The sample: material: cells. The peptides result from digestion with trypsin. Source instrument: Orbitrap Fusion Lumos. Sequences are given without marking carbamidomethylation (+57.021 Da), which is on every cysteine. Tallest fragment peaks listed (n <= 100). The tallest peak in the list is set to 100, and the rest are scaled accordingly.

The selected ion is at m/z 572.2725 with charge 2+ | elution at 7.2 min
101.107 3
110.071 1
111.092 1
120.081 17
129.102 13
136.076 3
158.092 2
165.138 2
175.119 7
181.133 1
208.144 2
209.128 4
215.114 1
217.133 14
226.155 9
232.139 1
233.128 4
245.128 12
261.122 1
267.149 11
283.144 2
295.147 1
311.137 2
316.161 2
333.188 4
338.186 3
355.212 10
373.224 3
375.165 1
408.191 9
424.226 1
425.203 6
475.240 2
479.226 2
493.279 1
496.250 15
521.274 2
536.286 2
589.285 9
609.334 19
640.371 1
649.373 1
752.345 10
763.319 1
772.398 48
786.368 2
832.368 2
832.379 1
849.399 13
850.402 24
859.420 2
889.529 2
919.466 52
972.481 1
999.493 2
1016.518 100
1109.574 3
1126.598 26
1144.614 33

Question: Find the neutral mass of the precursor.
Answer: With 1.00728 as the proton mass, (m/z − 1.00728) × 2 = 1142.530 Da.

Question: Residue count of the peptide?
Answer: It contains 8 residues.

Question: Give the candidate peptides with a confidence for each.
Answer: FFPYNYHR, secure, 99%

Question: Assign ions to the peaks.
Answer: 175.119 is y1 +R, 475.240 is y3 +YH, 589.285 is y4 +N, 752.345 is y5 +Y, 849.399 is y6 +P, 425.203 is y6++, 295.147 is b2 +FF, 832.368 is b6, 158.092 is y1-NH3, 832.379 is y6-NH3, 267.149 is a2, 110.071 is imm(H), 120.081 is imm(F), 136.076 is imm(Y)

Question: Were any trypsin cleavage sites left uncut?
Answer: None.

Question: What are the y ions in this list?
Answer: y1, y3, y4, y5 and y6.

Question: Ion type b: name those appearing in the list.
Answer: b2 and b6.

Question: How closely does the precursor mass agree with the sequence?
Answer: Calc. m/z 572.2722, error +0.6 ppm.